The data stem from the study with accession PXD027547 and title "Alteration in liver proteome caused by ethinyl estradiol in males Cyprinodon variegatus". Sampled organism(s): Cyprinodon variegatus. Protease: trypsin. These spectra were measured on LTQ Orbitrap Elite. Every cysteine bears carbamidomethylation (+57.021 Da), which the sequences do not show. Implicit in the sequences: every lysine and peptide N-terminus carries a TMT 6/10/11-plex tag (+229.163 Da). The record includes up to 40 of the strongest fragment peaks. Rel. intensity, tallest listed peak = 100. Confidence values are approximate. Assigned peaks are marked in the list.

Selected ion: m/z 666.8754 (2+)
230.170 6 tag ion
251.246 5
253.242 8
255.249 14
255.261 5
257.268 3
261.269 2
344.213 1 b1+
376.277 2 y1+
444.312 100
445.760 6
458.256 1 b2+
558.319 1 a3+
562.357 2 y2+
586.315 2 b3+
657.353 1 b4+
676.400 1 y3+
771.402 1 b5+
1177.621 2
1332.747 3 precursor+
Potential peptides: {"NNQANWK": "90%"}
Modified residues: only the fixed ones; Error: +0.8 ppm; Explained intensity: 12%; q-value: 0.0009; Taxon: Cyprinodon variegatus; Observed mass: 1331.736 Da; Order not shown by the fragments: none